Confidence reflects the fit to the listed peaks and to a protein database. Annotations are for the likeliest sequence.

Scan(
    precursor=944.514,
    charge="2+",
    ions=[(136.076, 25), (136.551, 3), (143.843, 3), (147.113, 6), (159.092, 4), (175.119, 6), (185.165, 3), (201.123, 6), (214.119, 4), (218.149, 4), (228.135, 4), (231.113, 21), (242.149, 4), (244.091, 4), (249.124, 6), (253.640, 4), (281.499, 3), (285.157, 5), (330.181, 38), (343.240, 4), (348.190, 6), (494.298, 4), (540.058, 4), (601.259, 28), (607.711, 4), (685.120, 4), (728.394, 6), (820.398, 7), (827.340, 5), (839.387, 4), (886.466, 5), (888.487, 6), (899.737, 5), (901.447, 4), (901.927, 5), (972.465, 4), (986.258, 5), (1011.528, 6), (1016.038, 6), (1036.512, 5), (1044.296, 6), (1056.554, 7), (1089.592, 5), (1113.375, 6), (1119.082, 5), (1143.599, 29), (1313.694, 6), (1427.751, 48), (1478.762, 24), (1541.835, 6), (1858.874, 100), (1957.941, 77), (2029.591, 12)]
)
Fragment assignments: y1 = 147.113; y2 = 218.149; y4 = 494.298; y6 = 728.394; y8 = 886.466; y10 = 1056.554; y11 = 1143.599; y13 = 1313.694; y15 = 1427.751; b2 = 249.124; b3 = 348.190; b12 = 1089.592; y2-NH3 = 201.123; b2-H2O = 231.113; b3-H2O = 330.181; internal LGG = 228.135; internal LGGG = 285.157; immonium Y = 136.076
Proposed peptide: FTVLGGGISGLSAAYYLAK (0.99)
Modified residues: none | Elemental formula: C89H138N20O25 | Share of listed intensity explained: 38% | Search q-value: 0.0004 | Organism: Nematostella vectensis | Observed mass: 1887.013 Da

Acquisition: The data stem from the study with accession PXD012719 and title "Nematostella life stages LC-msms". The sample was taken from Nematostella vectensis. The sample was digested using trypsin. The instrument was Q Exactive. The software merged each recognised isotope cluster into one peak at charge 1.